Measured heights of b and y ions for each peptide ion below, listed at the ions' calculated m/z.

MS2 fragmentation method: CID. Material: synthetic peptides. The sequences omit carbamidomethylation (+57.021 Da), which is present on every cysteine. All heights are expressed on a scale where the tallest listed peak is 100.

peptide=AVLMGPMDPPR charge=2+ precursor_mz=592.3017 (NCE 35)
171.11 3 b2,
175.12 4 y1,
272.17 3 y2,
284.20 27 b3,
308.15 1 y5 2+,
356.68 2 y6 2+,
369.22 61 y3,
385.19 3 y7 2+,
415.24 19 b4,
450.71 21 y8 2+,
472.26 28 b5,
484.25 13 y4,
507.25 100 y9 2+,
556.78 7 y10 2+,
569.31 16 b6,
615.29 1 y5,
700.35 7 b7,
712.34 53 y6,
769.37 86 y7,
815.38 53 b8,
900.41 38 y8,
912.43 1 b9,
1009.48 5 b10,
1013.49 13 y9

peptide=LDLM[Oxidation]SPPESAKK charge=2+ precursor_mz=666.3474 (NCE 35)
229.12 2 b2,
275.21 2 y2,
330.19 2 y6 2+,
342.20 8 b3,
346.24 2 y3,
422.23 3 y8 2+,
433.28 13 y4,
489.24 13 b4,
495.75 15 y9 2+,
552.29 100 y10 2+,
562.32 2 y5,
576.27 14 b5,
593.29 2 b11 2+,
609.81 23 y11 2+,
659.37 9 y6,
673.32 1 b6,
756.43 78 y7,
770.38 1 b7,
843.46 69 y8,
899.42 6 b8,
986.45 2 b9,
990.49 16 y9,
1057.49 13 b10,
1103.58 3 y10,
1185.58 8 b11,
1218.60 1 y11

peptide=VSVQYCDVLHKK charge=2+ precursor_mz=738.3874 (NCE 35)
275.21 11 y2,
286.18 2 b3,
370.23 1 y6 2+,
412.27 22 y3,
414.23 7 b4,
450.24 1 y7 2+,
525.35 20 y4,
531.77 4 y8 2+,
577.30 10 b5,
595.80 25 y9 2+,
601.29 3 b10 2+,
624.42 47 y5,
645.34 98 y10 2+,
665.33 14 b11 2+,
688.85 59 y11 2+,
739.45 1 y6,
852.36 18 b7,
899.48 62 y7,
951.42 4 b8,
1062.54 100 y8,
1064.51 8 b9,
1190.60 26 y9,
1201.57 30 b10,
1289.67 6 y10,
1329.66 19 b11,
1376.70 1 y11